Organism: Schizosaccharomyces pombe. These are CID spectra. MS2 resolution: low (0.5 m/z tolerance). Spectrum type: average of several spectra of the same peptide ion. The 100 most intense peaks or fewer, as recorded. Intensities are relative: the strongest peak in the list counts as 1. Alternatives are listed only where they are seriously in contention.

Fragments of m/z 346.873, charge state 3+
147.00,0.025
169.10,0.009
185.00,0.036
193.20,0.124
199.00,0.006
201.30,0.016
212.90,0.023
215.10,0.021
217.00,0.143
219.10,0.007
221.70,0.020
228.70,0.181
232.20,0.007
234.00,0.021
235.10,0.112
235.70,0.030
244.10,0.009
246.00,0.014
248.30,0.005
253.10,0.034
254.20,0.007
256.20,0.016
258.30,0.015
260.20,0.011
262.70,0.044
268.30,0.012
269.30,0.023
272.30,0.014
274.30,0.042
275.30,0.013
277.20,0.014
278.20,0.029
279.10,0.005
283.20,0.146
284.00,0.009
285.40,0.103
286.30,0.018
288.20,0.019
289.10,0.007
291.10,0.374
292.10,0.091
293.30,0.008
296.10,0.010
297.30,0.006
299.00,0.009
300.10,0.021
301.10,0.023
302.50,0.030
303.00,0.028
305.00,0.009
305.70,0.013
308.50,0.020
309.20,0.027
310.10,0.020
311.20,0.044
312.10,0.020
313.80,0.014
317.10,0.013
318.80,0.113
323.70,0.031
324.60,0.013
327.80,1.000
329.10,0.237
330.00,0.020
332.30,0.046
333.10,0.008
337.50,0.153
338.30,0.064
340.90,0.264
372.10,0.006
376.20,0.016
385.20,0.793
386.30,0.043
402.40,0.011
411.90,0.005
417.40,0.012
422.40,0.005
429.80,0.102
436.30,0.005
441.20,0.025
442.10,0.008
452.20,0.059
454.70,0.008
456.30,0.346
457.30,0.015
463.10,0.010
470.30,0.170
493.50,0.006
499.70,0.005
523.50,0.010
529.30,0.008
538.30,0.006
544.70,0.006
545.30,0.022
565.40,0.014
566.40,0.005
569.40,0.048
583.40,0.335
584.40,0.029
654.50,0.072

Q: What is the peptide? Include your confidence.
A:
#1 RDPTIAPIR, probability 99%

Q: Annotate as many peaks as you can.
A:
- b6 2+, 327.80
- y3, 385.20
- y4, 456.30
- b5, 583.40
- precursor-H2O 3+, 340.90
- y4 2+, 228.70
- b4, 470.30
- b5-H2O 2+, 283.20
- y3 2+, 193.20
- b6-H2O 2+, 318.80
- y5 2+, 285.40
- b6, 654.50
- y5, 569.40
- y3 M+1, 386.30
- b4 2+, 235.70
- b5 M+1, 584.40
- y4 M+1, 457.30

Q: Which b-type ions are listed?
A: b4, b5 and b6.